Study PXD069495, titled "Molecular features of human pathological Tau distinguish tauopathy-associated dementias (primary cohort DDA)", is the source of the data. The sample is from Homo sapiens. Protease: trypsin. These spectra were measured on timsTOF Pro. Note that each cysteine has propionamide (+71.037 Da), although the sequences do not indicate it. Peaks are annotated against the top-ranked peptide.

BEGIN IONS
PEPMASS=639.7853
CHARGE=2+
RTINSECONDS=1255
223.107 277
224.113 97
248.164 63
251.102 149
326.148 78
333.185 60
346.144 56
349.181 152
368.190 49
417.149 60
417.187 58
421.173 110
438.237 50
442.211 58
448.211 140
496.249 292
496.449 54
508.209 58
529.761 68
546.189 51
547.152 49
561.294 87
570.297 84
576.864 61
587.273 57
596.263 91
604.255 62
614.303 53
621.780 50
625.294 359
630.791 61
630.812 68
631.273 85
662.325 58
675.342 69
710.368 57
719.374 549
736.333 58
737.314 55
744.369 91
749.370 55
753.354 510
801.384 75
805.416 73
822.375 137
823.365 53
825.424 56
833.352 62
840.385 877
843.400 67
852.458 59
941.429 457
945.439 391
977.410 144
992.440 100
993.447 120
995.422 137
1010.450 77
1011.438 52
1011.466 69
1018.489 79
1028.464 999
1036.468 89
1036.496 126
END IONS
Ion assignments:
a2+	223.107
b2+	251.102
y3+	349.181
b4-H2O+	421.173
y4+	496.249
b5-H2O+	508.209
y10++	596.263
y5+	625.294
parent-NH3++	631.273
y6-NH3+	736.333
y6+	753.354
y7-H2O+	822.375
y7-NH3+	823.365
y7+	840.385
y8+	941.429
y9-H2O+	1010.450
y9-NH3+	1011.438
y9+	1028.464
Ranking: {"SYSTSQEFSSR": "99%"}
Elemental formula: C53H79N15O22
Calculated monoisotopic mass: 1277.5524 Da
Precursor mass error: +2.8 ppm
Share of listed intensity explained: 54%
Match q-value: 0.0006
Protein match: Protein FAM171A1 (FAM171A1, Q5VUB5)
Residues: 418-428
Protein's organism: Homo sapiens
Observed mass: 1277.556 Da
Order not shown by the fragments: S9-R11